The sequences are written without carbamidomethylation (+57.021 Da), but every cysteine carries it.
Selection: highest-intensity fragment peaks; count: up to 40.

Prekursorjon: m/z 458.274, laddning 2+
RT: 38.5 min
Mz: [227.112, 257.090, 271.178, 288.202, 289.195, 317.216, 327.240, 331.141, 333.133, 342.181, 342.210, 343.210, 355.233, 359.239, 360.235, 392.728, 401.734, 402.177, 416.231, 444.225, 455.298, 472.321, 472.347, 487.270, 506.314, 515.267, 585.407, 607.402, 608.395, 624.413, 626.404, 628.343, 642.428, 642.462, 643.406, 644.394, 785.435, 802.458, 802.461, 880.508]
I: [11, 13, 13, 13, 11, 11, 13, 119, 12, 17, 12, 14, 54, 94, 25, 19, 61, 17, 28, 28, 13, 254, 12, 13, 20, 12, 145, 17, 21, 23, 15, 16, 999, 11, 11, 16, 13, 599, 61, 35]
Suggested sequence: LCGLLAIR
Reliability: 99%
Formula: C40H74N12O10S; Calculated monoisotopic mass: 914.5372 Da; Intensity explained: 66%; Backbone bonds with an ion: 6 of 7; Precursor neutral mass: 914.533 Da; Specificity: one end was not made by the enzyme; Order not fixed by the main ion series: I7-R8
Peak assignments: y2 at 288.202, y3 at 359.239, y4 at 472.321, y5 at 585.407, y6 at 642.428, y7 at 802.461, y7(2+) at 401.734, b3 at 331.141, b4 at 444.225, b6 at 628.343, y2-NH3 at 271.178, y3-NH3 at 342.210, y4-NH3 at 455.298, y7-NH3 at 785.435, a4 at 416.231, int GLLA at 355.233

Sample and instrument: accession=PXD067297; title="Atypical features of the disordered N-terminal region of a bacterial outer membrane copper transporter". Organism of origin: Caulobacter vibrioides NA1000. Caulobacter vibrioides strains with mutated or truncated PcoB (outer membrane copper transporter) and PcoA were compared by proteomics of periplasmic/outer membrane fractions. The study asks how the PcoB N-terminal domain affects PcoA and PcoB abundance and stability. Experimental condition: strain: NA1000; medium: PYE. Cleavage enzyme: trypsin. The instrument was timsTOF Pro.